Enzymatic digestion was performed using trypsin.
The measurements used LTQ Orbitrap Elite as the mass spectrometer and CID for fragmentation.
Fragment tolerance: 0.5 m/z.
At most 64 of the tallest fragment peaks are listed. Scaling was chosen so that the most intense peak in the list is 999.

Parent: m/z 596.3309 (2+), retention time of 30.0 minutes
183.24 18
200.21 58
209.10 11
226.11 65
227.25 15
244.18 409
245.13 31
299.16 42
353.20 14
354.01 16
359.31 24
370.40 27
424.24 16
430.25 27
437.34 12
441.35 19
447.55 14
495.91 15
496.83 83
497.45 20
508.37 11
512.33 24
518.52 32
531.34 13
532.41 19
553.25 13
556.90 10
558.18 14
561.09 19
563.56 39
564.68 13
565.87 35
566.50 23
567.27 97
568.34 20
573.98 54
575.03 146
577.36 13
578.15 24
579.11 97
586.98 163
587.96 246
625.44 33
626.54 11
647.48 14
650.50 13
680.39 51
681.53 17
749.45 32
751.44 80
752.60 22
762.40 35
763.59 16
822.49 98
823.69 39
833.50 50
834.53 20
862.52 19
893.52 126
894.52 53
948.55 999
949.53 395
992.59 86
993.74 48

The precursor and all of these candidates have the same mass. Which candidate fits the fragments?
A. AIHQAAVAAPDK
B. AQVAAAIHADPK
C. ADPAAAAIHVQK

AQVAAAIHADPK, option B.

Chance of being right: 99%
Peaks accounted for: {"244.18": "y2", "359.31": "y3", "430.25": "y4", "567.27": "y5", "680.39": "y6", "751.44": "y7", "822.49": "y8", "893.52": "y9", "992.59": "y10", "496.83": "y10++", "200.21": "b2", "299.16": "b3", "512.33": "b6", "625.44": "b7", "762.40": "b8", "833.50": "b9", "948.55": "b10", "226.11": "y2-H2O", "568.34": "y5 iso1", "626.54": "b7 iso1", "681.53": "y6 iso1", "752.60": "y7 iso1", "763.59": "b8 iso1", "823.69": "y8 iso1", "834.53": "b9 iso1", "894.52": "y9 iso1", "949.53": "b10 iso1", "993.74": "y10 iso1"}